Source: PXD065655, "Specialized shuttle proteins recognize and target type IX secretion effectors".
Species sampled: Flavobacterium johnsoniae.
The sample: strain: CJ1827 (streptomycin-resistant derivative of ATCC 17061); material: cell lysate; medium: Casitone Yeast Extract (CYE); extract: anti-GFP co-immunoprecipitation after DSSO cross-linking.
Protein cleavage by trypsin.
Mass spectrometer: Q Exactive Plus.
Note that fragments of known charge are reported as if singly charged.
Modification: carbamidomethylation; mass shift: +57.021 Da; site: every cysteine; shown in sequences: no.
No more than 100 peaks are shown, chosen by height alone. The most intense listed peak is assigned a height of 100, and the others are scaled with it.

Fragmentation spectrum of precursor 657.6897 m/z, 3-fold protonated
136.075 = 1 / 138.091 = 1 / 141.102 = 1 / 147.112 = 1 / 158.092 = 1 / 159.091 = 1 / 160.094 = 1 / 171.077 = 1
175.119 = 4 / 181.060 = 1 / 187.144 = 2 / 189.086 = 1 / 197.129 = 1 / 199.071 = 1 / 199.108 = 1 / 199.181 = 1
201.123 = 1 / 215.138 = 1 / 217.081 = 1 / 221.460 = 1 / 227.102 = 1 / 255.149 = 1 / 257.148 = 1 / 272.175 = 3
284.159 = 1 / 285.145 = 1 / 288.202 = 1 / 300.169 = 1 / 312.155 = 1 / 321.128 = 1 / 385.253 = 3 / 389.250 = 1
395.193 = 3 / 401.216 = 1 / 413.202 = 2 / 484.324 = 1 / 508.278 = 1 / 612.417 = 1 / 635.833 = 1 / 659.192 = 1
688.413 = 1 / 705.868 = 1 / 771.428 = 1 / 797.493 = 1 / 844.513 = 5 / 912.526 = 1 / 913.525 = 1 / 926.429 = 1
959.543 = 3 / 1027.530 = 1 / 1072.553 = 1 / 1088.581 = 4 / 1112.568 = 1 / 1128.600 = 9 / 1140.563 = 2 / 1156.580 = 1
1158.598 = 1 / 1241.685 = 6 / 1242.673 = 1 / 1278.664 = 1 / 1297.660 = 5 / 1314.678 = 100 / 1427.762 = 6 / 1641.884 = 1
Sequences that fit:
- ESLTLWITDDANKVPIR [fairly confident, 90%]
Chemical formula: C88H143N23O28 | Precursor error: -0.0 ppm | Matched intensity: 21% | Protein match: ATP-dependent exonuclease (SAMN05444388_10984, A0A1M5S170) | Position in protein: 212-228 | Residues whose order the peaks leave open: E1-S2, T4-L5, T8-D9, A11-N12
Peak assignments: y1-NH3 = 158.09; W immonium = 159.09; W immonium isotope = 160.09; y1 = 175.12; a2 = 189.09; b2-H2O = 199.07; b2 = 217.08; y2 = 288.20; b3-H2O = 312.16; y3 = 385.25; int(TLW) = 401.22; b4-H2O = 413.20; y4 = 484.32; y5 = 612.42; y12-NH3++ = 705.87; y7 = 797.49; y8 = 912.53; y8 isotope = 913.53; y10 = 1128.60; y11 = 1241.69; y12 = 1427.76; y14 = 1641.88